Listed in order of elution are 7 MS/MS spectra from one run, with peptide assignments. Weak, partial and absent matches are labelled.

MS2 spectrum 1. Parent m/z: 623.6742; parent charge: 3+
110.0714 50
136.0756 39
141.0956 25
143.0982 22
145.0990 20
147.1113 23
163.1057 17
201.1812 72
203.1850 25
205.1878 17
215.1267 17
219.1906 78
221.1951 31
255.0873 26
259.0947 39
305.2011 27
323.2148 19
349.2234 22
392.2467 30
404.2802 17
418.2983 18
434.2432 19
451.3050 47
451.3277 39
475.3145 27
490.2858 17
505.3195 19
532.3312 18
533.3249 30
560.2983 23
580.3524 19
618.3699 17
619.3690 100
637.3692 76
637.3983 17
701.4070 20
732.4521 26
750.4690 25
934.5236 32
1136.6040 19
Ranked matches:
1) (+304.21)-SLNLSDNALGEK(+304.21): 0.99
Theoretical neutral mass: 1868.0465 Da; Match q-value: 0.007
Fragment assignments: 392.2467 (b1), 451.3277 (y1), 505.3195 (b2), 560.2983 (y8-H2O++), 580.3524 (y2), 619.3690 (b3), 637.3692 (y3), 732.4521 (b4), 750.4690 (y4), 934.5236 (b6)

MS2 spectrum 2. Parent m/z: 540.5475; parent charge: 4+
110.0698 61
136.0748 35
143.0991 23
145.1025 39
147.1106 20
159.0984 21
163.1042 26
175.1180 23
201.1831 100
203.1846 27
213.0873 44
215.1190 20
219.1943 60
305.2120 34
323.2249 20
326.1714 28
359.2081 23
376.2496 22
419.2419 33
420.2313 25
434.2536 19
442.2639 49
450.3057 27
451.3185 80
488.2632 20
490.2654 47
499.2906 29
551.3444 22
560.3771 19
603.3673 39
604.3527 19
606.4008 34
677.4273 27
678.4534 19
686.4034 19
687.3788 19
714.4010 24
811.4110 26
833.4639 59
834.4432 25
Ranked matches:
1) (+304.21)-HGVVPDIVINPHAFPSR: 0.65
Fragment assignments: 110.0698 (imm. H), 175.1180 (y1), 305.2120 (tag ion), 359.2081 (y3), 442.2639 (b1), 488.2632 (y13+++), 499.2906 (b2), 714.4010 (b11-H2O++), 811.4110 (y7)

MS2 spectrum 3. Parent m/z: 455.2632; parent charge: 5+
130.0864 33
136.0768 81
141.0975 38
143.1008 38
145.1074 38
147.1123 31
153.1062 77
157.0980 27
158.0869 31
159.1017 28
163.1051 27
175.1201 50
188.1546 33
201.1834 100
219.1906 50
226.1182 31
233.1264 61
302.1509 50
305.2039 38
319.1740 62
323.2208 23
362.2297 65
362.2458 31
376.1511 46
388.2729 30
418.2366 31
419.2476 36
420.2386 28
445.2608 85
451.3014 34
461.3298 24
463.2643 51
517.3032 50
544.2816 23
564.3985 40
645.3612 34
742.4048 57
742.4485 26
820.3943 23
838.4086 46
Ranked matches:
1) (+304.21)-GTPYDFLK(+304.21)PQVVGSR: 0.99
Theoretical neutral mass: 2271.2837 Da; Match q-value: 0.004
Fragment assignments: 136.0768 (imm. Y), 157.0980 (internal VG), 158.0869 (y1-NH3), 175.1201 (y1), 226.1182 (internal PQ), 302.1509 (y3-NH3), 305.2039 (tag ion), 319.1740 (y3), 362.2297 (b1), 376.1511 (internal PYD), 418.2366 (y4), 445.2608 (b2-H2O), 463.2643 (b2), 517.3032 (y5), 645.3612 (y6), 742.4048 (y7), 820.3943 (b5-H2O), 838.4086 (b5)

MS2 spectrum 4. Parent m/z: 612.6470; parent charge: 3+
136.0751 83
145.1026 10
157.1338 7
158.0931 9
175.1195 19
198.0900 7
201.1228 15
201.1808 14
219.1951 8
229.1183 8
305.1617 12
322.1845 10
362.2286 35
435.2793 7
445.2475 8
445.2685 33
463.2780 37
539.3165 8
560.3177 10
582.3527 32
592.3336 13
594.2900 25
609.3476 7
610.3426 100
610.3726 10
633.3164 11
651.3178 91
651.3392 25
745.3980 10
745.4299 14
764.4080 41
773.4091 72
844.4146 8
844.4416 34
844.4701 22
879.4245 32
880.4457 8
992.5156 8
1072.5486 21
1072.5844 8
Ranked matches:
1) (+304.21)-GTFYALDLGGTNFR: 0.99
Theoretical neutral mass: 1834.9521 Da; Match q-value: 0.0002
Fragment assignments: 136.0751 (imm. Y), 158.0931 (y1-NH3), 175.1195 (y1), 201.1228 (internal LD-CO), 229.1183 (internal LD), 305.1617 (y2-NH3), 322.1845 (y2), 362.2286 (b1), 435.2793 (a2), 445.2685 (b2-H2O), 463.2780 (b2), 582.3527 (a3), 592.3336 (b3-H2O), 594.2900 (y5), 610.3426 (b3), 633.3164 (y6-H2O), 651.3178 (y6), 764.4080 (y7), 773.4091 (b4), 844.4416 (b5), 879.4245 (y8), 992.5156 (y9), 1072.5486 (b7)

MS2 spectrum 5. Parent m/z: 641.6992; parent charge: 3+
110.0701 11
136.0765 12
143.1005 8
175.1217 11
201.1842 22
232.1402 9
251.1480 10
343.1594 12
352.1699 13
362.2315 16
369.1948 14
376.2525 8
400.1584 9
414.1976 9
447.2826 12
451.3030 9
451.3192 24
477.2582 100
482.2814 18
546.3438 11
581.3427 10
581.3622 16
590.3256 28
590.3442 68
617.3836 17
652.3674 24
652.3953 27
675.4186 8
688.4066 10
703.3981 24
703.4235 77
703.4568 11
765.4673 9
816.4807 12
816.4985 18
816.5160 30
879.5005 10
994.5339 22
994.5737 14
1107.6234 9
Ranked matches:
1) (+304.21)-GDILLIDNLAVLHGR: 0.99
Theoretical neutral mass: 1922.1256 Da; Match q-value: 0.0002
Fragment assignments: 110.0701 (imm. H), 175.1217 (y1), 232.1402 (y2), 251.1480 (internal LH), 343.1594 (internal IDN), 352.1699 (y3-NH3), 362.2315 (b1), 369.1948 (y3), 414.1976 (internal DNLA), 477.2582 (b2), 482.2814 (y4), 581.3427 (y5), 590.3442 (b3), 652.3953 (y6), 703.4235 (b4), 765.4673 (y7), 816.5160 (b5), 879.5005 (y8), 994.5339 (y9), 1107.6234 (y10)

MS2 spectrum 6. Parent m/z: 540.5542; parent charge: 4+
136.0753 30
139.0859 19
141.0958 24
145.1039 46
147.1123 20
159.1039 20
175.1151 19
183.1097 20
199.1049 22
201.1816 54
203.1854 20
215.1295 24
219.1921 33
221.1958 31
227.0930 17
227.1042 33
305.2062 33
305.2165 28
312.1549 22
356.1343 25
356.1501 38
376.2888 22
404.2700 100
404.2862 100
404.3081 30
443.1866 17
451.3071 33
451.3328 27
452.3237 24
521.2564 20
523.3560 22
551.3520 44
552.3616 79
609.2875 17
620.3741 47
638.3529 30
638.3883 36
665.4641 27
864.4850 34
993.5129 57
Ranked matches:
1) (+304.21)-VFSPEEISAMVLTK(+304.21): 0.99
Theoretical neutral mass: 2158.2169 Da; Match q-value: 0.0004
Fragment assignments: 305.2165 (tag ion), 356.1501 (internal PEE), 376.2888 (a1), 404.2862 (b1), 443.1866 (internal SPEE), 451.3071 (y1), 523.3560 (a2), 551.3520 (b2), 552.3616 (y2), 620.3741 (b3-H2O), 638.3883 (b3), 665.4641 (y3), 864.4850 (b5), 993.5129 (b6)

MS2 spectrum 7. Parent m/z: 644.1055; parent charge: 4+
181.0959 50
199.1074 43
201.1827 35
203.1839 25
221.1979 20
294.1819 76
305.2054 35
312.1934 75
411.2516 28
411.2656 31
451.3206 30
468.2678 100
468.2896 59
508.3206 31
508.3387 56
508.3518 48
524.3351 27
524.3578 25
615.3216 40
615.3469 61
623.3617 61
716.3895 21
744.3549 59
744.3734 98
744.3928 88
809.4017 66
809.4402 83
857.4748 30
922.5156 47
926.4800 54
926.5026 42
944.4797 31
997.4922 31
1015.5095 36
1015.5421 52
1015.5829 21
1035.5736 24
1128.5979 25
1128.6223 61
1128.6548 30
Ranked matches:
1) (+304.21)-YFELSALPTLVIIGEDGK(+304.21): 0.99
Theoretical neutral mass: 2572.4614 Da; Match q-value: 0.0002; Protein match: protein-disulfide reductase (Ahy_B03g062769, A0A444ZVS4); Residues: 272-289
Fragment assignments: 181.0959 (internal PT-H2O), 199.1074 (internal PT), 312.1934 (y3++), 411.2656 (internal PTLV), 451.3206 (y1), 468.2678 (b1), 508.3387 (y2), 615.3469 (b2), 623.3617 (y3), 716.3895 (a3), 744.3928 (b3), 809.4402 (y5), 857.4748 (b4), 922.5156 (y6), 926.5026 (b5-H2O), 944.4797 (b5), 1015.5421 (b6), 1035.5736 (y7), 1128.6223 (b7)

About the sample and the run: Material from Arachis hypogaea was analysed. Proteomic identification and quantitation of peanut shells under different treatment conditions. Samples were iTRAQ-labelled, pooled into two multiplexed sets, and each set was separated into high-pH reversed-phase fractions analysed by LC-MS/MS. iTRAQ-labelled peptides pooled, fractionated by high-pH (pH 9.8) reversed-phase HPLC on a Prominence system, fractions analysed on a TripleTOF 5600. Experimental condition: run type: fraction series; material: shell; extract: high-pH reversed-phase peptide fraction; itraq channels: mixed treatment conditions. The protein sample was treated with trypsin for digestion. Analysis was carried out on TripleTOF 5600.